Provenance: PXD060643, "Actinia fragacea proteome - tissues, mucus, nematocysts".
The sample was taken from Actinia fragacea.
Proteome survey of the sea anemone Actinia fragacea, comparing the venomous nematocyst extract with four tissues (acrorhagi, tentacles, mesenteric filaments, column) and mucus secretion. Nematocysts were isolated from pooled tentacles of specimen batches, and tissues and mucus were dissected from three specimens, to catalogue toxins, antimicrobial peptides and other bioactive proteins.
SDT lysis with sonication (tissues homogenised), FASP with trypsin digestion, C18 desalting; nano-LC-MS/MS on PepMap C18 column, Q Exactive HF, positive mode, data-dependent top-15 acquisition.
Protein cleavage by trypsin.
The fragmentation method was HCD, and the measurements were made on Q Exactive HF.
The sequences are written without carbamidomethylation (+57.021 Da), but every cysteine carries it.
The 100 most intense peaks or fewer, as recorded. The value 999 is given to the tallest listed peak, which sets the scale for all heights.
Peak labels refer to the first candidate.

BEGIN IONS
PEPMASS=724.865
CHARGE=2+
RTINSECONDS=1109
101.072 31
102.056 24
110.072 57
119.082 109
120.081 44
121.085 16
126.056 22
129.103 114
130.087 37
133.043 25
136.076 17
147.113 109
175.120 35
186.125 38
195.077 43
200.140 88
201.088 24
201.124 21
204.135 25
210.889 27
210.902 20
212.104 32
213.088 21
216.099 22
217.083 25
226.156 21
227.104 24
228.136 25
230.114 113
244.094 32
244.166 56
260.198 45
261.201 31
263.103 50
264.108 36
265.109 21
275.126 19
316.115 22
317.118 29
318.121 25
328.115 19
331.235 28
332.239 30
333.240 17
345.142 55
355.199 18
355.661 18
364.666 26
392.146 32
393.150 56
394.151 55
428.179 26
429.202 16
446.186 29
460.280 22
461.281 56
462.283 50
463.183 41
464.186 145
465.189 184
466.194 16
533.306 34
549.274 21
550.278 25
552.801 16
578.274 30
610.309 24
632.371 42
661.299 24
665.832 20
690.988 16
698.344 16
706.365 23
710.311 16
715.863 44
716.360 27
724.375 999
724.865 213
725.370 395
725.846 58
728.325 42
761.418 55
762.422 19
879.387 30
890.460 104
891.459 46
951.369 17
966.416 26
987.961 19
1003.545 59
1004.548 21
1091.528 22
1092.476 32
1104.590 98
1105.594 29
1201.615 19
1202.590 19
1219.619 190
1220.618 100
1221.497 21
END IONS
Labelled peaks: imm. Q = 101.072, imm. E = 102.056, y1-H2O = 129.103, y1-NH3 = 130.087, y1 = 147.113, b2-H2O = 212.104, b2-NH3 = 213.088, b2 = 230.114, b3-NH3 = 328.115, b3 = 345.142, b4-H2O = 428.179, b4 = 446.186, y4 = 533.306, y9 2+ = 552.801, y10 2+ = 610.309, y5 = 632.371, y11-NH3 2+ = 665.832, precursor-H2O 2+ = 715.863, precursor-H2O 2+ isotope = 716.360, precursor 2+ = 724.865, y6 = 761.418, y6 isotope = 762.422, y7 = 890.460, y7 isotope = 891.459, y8 = 1003.545, y8 isotope = 1004.548, y9 = 1104.590, y9 isotope = 1105.594, y10-H2O = 1201.615, y10-NH3 = 1202.590, y10 = 1219.619, y10 isotope = 1220.618
Possible identities:
1. TQDTLEEVRTEK, probability 99%
Chemical formula: C59H101N17O25; Theoretical neutral mass: 1447.7155 Da; Bonds covered: 8 of 11; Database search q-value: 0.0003; Protein: Myosin heavy chain, striated muscle-like isoform X1 (LOC116299520, A0A6P8IE54); Neutral mass: 1447.715 Da; Cleavage: one end was not made by the enzyme; Residues whose order the peaks leave open: T1-Q2, R9-E11